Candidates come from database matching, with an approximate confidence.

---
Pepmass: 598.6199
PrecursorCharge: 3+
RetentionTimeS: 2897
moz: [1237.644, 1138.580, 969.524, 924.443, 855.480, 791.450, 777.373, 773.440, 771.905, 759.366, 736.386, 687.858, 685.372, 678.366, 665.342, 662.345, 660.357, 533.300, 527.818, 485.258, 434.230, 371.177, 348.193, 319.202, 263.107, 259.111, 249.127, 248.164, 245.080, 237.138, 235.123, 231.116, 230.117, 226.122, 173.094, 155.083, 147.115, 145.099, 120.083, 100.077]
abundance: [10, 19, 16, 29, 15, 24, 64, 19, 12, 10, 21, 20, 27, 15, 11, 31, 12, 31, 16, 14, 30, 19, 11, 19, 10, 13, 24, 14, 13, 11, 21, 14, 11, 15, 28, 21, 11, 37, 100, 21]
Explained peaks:
y1 +K	147.12
y4 +GGS	348.19
y5 +H	485.26
y7 +SL	685.37
y9 +GI	855.48
y10 +N	969.52
y14^2	665.34
y16^2 +GM	759.37
b2-H2O	259.11
a2	249.13
int(SAA)	230.12
Imm-F	120.08
Putative peptide: EFGMSAAMNGISLHGGSK
Match confidence: 90%
Mods: none; Formula: C75H120N22O25S2; Mass error: +7.9 ppm; Explained intensity: 31%; Bond coverage: 8 of 17; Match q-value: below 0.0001; From protein: Transketolase (tkt, A0AAW8R8E8); Position in protein: 410-427; Taxon: Carnobacterium divergens; Residues the ladder does not order: E1-F2, G3-M4, S5-M8, G10-I11, S12-L13, G15-S17

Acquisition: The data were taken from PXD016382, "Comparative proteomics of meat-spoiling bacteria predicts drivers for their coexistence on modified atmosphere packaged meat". Enzyme: trypsin. Acquisition: HCD on Q Exactive HF-X.